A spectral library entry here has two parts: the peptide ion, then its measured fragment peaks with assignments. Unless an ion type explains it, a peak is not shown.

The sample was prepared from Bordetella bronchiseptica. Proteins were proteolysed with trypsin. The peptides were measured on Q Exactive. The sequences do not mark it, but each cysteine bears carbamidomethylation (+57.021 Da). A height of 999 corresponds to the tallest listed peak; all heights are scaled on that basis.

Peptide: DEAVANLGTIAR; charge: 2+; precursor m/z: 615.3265
• (102.055 86) Imm-E
• (143.117 145) internal AV-CO
• (158.092 53) y1-NH3
• (171.113 103) internal AV
• (175.118 239) y1
• (186.087 52) internal AN
• (187.144 45) internal TI-CO
• (197.128 48) internal TI-H2O
• (215.138 69) internal TI
• (217.082 357) a2
• (228.133 42) internal NL
• (229.129 51) y2-NH3
• (242.149 471) internal AVA
• (245.076 999) b2
• (246.155 43) y2
• (272.159 35) internal LGT
• (298.103 48) b3-H2O
• (316.113 616) b3
• (415.182 54) b4
• (460.285 38) y4
• (517.308 268) y5
• (630.393 126) y6
• (744.433 215) y7
• (798.446 37) y8-NH3
• (815.471 633) y8
• (914.543 193) y9
• (985.580 117) y10
ID confidence: high, 99%

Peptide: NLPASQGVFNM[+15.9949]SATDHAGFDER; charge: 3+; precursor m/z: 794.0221
• (101.071 134) Imm-Q
• (110.071 149) Imm-H
• (120.081 166) Imm-F
• (129.066 104) internal AG
• (141.102 436) internal PA-CO
• (158.092 75) y1-NH3
• (169.097 402) internal PA
• (175.119 312) y1
• (186.088 83) internal QG
• (198.087 56) internal SQ-H2O
• (200.139 999) a2
• (216.097 104) internal SQ
• (228.133 175) b2
• (238.118 61) internal PAS-H2O
• (256.129 195) internal PAS
• (273.119 95) internal SQG
• (285.155 48) internal QGV
• (304.161 835) y2
• (325.187 66) b3
• (384.188 115) internal PASQ
• (419.187 56) y3
• (441.207 57) internal PASQG
• (540.281 83) internal PASQGV
• (623.279 196) y5
• (694.312 185) y6
• (807.340 64) y14^2+
• (831.373 251) y7
• (885.385 49) y16^2+
• (946.396 100) y8
• (1047.447 118) y9
• (1118.476 77) y10
• (1205.523 105) y11
• (1402.603 50) y13-CH4SO
• (1549.659 48) y14-CH4SO
ID confidence: high, 99%

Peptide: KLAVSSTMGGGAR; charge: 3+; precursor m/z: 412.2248
• (104.053 429) Imm-M
• (112.087 49) Imm-R-NH3
• (115.051 54) internal GG
• (143.118 53) internal AV-CO
• (158.092 105) y1-NH3
• (169.098 30) internal VS-H2O
• (171.113 66) internal AV
• (172.072 67) internal GGG
• (175.119 236) y1
• (185.128 58) internal LA
• (187.108 48) internal VS
• (229.130 41) y2-NH3
• (243.109 50) internal GGGA
• (246.156 44) y2
• (258.145 27) internal AVS
• (286.151 101) y3-NH3
• (303.177 87) y3
• (313.224 46) b3
• (343.172 45) y4-NH3
• (360.199 177) y4
• (400.194 78) y5-NH3
• (417.221 999) y5
• (499.324 29) b5
• (548.261 204) y6
• (568.348 52) b6-H2O
• (586.356 32) b6
• (669.393 71) b7-H2O
• (687.405 71) b7
ID confidence: high, 99%

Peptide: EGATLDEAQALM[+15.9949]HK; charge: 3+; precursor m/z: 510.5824
• (101.072 370) Imm-Q
• (102.056 299) a1
• (110.072 657) Imm-H
• (129.103 999) y1-H2O
• (130.086 220) y1-NH3
• (147.113 339) y1
• (159.076 158) a2
• (169.060 129) b2-H2O
• (187.072 147) b2
• (266.161 110) y2-H2O
• (284.171 86) y2
• (341.145 137) b4-H2O
• (431.210 82) y3
• (615.323 87) y5
• (683.301 164) b13-H2O^2+
• (743.374 157) y6
• (814.428 85) y7
ID confidence: high, 99%